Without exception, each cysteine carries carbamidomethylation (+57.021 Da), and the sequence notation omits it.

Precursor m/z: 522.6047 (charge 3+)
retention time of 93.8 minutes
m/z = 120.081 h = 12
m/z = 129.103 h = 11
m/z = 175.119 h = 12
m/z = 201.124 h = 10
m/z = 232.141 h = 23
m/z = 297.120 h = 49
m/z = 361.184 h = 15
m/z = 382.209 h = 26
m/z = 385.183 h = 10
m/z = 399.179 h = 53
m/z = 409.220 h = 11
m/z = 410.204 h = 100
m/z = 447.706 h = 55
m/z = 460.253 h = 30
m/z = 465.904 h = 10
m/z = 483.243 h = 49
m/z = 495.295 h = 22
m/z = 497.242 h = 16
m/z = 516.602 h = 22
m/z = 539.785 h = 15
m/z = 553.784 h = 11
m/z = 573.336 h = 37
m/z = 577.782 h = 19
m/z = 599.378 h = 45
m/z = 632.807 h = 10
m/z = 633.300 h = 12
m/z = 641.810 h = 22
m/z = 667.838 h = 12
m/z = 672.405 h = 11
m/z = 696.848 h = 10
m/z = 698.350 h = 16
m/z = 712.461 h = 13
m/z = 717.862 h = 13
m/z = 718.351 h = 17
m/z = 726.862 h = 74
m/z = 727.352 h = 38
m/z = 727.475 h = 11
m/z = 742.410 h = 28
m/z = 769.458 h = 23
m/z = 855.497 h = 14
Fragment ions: 175.119: y1, 232.141: y2, 361.184: y3, 460.253: y4, 573.336: y5, 672.405: y6, 769.458: y7, 577.782: y10++, 641.810: y11++, 698.350: y12++, 465.904: y12+++, 726.862: y13++, 632.807: y11-H2O++, 633.300: y11-NH3++, 717.862: y13-H2O++, 718.351: y13-NH3++, 516.602: p-H2O+++, 120.081: imm. F
Top candidate: LGIQAFEPVLVEGR with a calcium ion in place of two protons (+37.947 Da); the site is not settled
Match confidence: 90%
Other contenders: -

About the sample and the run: The sample under study is from Moorella thermoacetica ATCC 39073. Proteomics of the Moorella thermoacetica-CdS photosynthetic biohybrid system, aiming to clarify electron transport, CO2 fixation and energy production. Recorded for this sample: strain: ATCC 39073. Digestion: trypsin. Fragmentation: HCD; instrument: Orbitrap Fusion Lumos.